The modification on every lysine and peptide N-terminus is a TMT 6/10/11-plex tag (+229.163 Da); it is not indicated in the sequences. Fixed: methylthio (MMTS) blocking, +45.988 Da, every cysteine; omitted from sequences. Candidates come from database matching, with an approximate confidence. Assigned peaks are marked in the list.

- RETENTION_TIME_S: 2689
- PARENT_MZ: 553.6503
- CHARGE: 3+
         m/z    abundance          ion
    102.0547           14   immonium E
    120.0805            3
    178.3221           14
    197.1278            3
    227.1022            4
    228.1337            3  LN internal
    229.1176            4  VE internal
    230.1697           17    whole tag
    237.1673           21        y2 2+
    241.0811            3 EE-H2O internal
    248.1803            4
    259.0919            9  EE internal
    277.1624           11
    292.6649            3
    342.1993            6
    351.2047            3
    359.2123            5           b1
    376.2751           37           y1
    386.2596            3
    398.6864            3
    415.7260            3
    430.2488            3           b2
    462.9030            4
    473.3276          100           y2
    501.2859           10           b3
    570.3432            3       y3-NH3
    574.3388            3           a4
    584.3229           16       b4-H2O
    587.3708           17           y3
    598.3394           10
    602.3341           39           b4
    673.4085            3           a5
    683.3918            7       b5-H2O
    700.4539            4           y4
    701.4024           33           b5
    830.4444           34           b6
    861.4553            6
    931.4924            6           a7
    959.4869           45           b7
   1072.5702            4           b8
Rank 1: EAATVEELNPK (prob. 0.99)
Molecular formula: C67[13C]8H125N15[15N]2O24
Calculated monoisotopic mass: 1657.9292 Da
Cleavages seen: 10 of 10
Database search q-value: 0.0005
Protein match: Nucleosome assembly protein 1-like 4 (Nap1l4, Q78ZA7)
Neutral mass: 1657.929 Da
Residues whose order the peaks leave open: none

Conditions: Material from Mus musculus was analysed. Enzymatic digestion was performed using trypsin. Spectra from Orbitrap Fusion Lumos.